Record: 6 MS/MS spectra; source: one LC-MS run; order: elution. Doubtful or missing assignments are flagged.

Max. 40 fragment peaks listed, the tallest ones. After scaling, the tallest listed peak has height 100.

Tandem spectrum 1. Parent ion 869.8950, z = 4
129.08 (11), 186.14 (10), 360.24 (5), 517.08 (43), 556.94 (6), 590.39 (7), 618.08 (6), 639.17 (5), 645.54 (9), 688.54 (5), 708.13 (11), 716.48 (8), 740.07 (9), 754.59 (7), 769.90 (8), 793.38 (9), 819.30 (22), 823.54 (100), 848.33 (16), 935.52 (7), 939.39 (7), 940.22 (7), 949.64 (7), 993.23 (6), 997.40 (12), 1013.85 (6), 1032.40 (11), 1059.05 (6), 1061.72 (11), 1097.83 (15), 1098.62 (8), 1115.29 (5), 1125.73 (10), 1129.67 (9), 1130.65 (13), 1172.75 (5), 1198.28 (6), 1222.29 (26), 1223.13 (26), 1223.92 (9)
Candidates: {"GKPGPDTQSEDIEEEEVKEETDPSEEESARK isolated at M+2": "90%"}
Species: Mus musculus
Measured neutral mass: 3475.551 Da (M+2 peak)
What each peak is:
129.08 11 y1-H2O
186.14 10 b2
360.24 5 y6++
517.08 43 y9++
556.94 6 b11++
590.39 7 y5
618.08 6 ?
639.17 5 ?
645.54 9 ?
688.54 5 ?
708.13 11 ?
716.48 8 ?
740.07 9 ?
754.59 7 ?
769.90 8 ?
793.38 9 ?
819.30 22 ?
823.54 100 ?
848.33 16 y7
935.52 7 y8
939.39 7 ?
940.22 7 ?
949.64 7 ?
993.23 6 ?
997.40 12 b10
1013.85 6 ?
1032.40 11 y9
1059.05 6 ?
1061.72 11 ?
1097.83 15 ?
1098.62 8 ?
1115.29 5 ?
1125.73 10 y19++
1129.67 9 ?
1130.65 13 ?
1172.75 5 ?
1198.28 6 ?
1222.29 26 b22++
1223.13 26 ?
1223.92 9 ?

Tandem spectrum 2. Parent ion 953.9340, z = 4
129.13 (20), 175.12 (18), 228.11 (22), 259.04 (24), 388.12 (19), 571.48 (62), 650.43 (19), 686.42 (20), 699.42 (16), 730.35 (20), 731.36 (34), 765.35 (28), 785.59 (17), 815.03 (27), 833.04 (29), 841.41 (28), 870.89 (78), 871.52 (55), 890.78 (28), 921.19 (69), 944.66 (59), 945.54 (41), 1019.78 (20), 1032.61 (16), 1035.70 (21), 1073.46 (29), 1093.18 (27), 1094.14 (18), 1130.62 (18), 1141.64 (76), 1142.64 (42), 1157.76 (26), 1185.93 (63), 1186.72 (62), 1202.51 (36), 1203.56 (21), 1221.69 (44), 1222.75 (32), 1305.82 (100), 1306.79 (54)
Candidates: {"GAVAEEEEEEEPAAGEDEELEEEAVPTEDAPQKKK isolated at M+1": "90%"}
Species: Mus musculus
Measured neutral mass: 3811.707 Da (M+1 peak)
What each peak is:
129.13 20 b2
175.12 18 ?
228.11 22 b3
259.04 24 ?
388.12 19 ?
571.48 62 y10++
650.43 19 b12++
686.42 20 b7
699.42 16 y6
730.35 20 ?
731.36 34 ?
765.35 28 ?
785.59 17 y14++
815.03 27 y22+++
833.04 29 ?
841.41 28 ?
870.89 78 y24+++
871.52 55 ?
890.78 28 ?
921.19 69 ?
944.66 59 ?
945.54 41 ?
1019.78 20 ?
1032.61 16 ?
1035.70 21 y18++
1073.46 29 b10
1093.18 27 y19++
1094.14 18 ?
1130.62 18 ?
1141.64 76 y10
1142.64 42 y10 iso1
1157.76 26 y20++
1185.93 63 y21++
1186.72 62 ?
1202.51 36 b11
1203.56 21 b11 iso1
1221.69 44 y22++
1222.75 32 ?
1305.82 100 y24++
1306.79 54 ?

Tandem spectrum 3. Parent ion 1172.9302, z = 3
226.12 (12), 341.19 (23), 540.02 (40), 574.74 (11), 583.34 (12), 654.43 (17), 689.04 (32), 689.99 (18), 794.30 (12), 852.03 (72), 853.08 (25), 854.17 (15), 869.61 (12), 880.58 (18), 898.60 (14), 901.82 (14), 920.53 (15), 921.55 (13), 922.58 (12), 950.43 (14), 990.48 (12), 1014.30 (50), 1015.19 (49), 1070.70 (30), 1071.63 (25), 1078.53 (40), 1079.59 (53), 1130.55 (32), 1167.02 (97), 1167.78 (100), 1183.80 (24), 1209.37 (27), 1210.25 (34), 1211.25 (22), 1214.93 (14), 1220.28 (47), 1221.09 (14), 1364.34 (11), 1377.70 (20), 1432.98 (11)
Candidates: {"KPGYHAPVALLNDIPQSTEQYDPFAEHRPPK isolated at M+1": "80%", "KPGYHAPVALLN(+0.98)DIPQSTEQYDPFAEHRPPK": "5%"}
Species: Mus musculus
Measured neutral mass: 3515.769 Da (M+1 peak)
What each peak is (top candidate):
226.12 12 b2
341.19 23 y3
540.02 40 y9++
574.74 11 b11++
583.34 12 b5
654.43 17 b6
689.04 32 b13++
689.99 18 ?
794.30 12 b15++
852.03 72 ?
853.08 25 ?
854.17 15 ?
869.61 12 ?
880.58 18 ?
898.60 14 ?
901.82 14 b17++ or y15++
920.53 15 ?
921.55 13 ?
922.58 12 ?
950.43 14 ?
990.48 12 ?
1014.30 50 y17++
1015.19 49 ?
1070.70 30 y18++
1071.63 25 ?
1078.53 40 y9
1079.59 53 ?
1130.55 32 ?
1167.02 97 p-H2O+++
1167.78 100 ?
1183.80 24 ?
1209.37 27 ?
1210.25 34 ?
1211.25 22 ?
1214.93 14 ?
1220.28 47 ?
1221.09 14 ?
1364.34 11 ?
1377.70 20 ?
1432.98 11 b26-H2O++

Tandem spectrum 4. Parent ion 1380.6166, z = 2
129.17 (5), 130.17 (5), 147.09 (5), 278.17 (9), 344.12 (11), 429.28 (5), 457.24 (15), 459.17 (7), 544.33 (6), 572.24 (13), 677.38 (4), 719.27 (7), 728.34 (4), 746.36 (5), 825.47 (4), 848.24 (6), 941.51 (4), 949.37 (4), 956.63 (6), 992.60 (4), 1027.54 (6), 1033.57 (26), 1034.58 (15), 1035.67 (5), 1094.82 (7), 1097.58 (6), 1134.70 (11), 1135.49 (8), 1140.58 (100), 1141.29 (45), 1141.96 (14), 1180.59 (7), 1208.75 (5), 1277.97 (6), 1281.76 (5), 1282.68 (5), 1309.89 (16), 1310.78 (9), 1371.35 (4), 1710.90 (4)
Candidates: {"(+43.01)-ADDLDFETGDAGASATFPMQCSALRK": "30%"}
Measured neutral mass: 2759.219 Da
What each peak is:
129.17 5 y1-H2O
130.17 5 ?
147.09 5 y1
278.17 9 ?
344.12 11 ?
429.28 5 ?
457.24 15 ?
459.17 7 ?
544.33 6 ?
572.24 13 ?
677.38 4 y6
719.27 7 ?
728.34 4 ?
746.36 5 ?
825.47 4 ?
848.24 6 ?
941.51 4 ?
949.37 4 ?
956.63 6 y19++
992.60 4 ?
1027.54 6 ?
1033.57 26 y9
1034.58 15 y9 iso1
1035.67 5 ?
1094.82 7 y21++
1097.58 6 ?
1134.70 11 ?
1135.49 8 ?
1140.58 100 ?
1141.29 45 ?
1141.96 14 ?
1180.59 7 y10
1208.75 5 y23++
1277.97 6 ?
1281.76 5 y11
1282.68 5 ?
1309.89 16 ?
1310.78 9 ?
1371.35 4 ?
1710.90 4 ?

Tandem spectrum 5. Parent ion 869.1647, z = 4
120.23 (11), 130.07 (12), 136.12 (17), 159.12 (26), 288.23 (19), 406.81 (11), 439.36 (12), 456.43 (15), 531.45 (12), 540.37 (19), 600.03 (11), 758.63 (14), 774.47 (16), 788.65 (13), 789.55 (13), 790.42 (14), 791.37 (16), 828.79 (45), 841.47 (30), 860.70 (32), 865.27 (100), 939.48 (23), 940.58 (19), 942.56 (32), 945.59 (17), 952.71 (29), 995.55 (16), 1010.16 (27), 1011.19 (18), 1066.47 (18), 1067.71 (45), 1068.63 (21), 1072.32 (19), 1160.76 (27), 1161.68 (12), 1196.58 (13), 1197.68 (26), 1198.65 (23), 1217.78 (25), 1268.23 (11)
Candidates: {"YPIEH(+15.99)GIITNWDDMEKIWHHTFYNELR": "45%", "YP(+15.99)IEHGIITNWDDMEKIWHHTFYNELR": "20%"}
Too few site-determining ions to place the modification firmly.
Measured neutral mass: 3472.630 Da
What each peak is (top candidate):
120.23 11 imm F
130.07 12 ?
136.12 17 imm Y
159.12 26 imm W
288.23 19 y2
406.81 11 ?
439.36 12 ?
456.43 15 ?
531.45 12 y4
540.37 19 y8++
600.03 11 ?
758.63 14 y11++
774.47 16 ?
788.65 13 ?
789.55 13 ?
790.42 14 ?
791.37 16 ?
828.79 45 ?
841.47 30 y6
860.70 32 ?
865.27 100 ?
939.48 23 b8
940.58 19 ?
942.56 32 y7
945.59 17 ?
952.71 29 y14++
995.55 16 ?
1010.16 27 y15++
1011.19 18 ?
1066.47 18 ?
1067.71 45 y16++
1068.63 21 ?
1072.32 19 ?
1160.76 27 y17++
1161.68 12 ?
1196.58 13 ?
1197.68 26 ?
1198.65 23 ?
1217.78 25 y18++
1268.23 11 y19++

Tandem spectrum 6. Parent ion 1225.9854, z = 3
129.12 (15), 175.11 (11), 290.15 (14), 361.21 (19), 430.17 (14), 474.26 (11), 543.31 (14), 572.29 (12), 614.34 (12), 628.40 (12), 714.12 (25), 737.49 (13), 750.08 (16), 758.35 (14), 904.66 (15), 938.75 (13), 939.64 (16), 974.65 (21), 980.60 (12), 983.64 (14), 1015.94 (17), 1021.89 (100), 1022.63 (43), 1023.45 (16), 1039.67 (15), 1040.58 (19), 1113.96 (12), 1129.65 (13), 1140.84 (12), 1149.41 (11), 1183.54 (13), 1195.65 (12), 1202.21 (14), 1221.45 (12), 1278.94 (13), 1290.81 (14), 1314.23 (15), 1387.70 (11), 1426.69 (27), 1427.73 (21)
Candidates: {"AAFALGGLGSGFASTKEELSALVAPAFAHTSQVLIDK isolated at M+1": "60%", "AAFALGGLGSGFASTKEELSALVAPAFAHTSQ(+0.98)VLIDK": "20%"}
A deamidated peptide is hard to tell from a heavier isotope of the unmodified one.
Measured neutral mass: 3674.934 Da (M+1 peak)
What each peak is (top candidate):
129.12 15 y1-H2O
175.11 11 ?
290.15 14 b3
361.21 19 b4
430.17 14 ?
474.26 11 b5
543.31 14 ?
572.29 12 ?
614.34 12 ?
628.40 12 ?
714.12 25 y13++
737.49 13 ?
750.08 16 ?
758.35 14 b9
904.66 15 b19++
938.75 13 ?
939.64 16 ?
974.65 21 b21-H2O++
980.60 12 ?
983.64 14 b21++
1015.94 17 ?
1021.89 100 ?
1022.63 43 y9-H2O
1023.45 16 y9-H2O iso1
1039.67 15 ?
1040.58 19 y9
1113.96 12 ?
1129.65 13 y34+++
1140.84 12 ?
1149.41 11 ?
1183.54 13 ?
1195.65 12 ?
1202.21 14 y36+++
1221.45 12 ?
1278.94 13 ?
1290.81 14 ?
1314.23 15 ?
1387.70 11 y26++
1426.69 27 y13
1427.73 21 y13 iso1

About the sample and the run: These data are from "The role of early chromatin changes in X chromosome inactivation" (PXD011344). Sample source (organism): Mus musculus. Nuclear extracts, anti-FLAG M2 magnetic bead IP, on-bead trypsin/LysC digestion, C18 StageTip desalting; nano-LC on 50 cm C18 column, 100 min gradient, Orbitrap Fusion with HCD fragmentation and ion trap MS2; label-free quantification. The sample: strain: TX1072 female embryonic stem cell line or derived clone; material: embryonic stem cell nuclear extract; extract: anti-FLAG immunoprecipitation, on-bead digest. The proteins were cleaved with trypsin. The instrument in this experiment was Orbitrap Fusion; ions were fragmented by HCD. Low-resolution MS/MS; allow 0.5 m/z on fragment masses.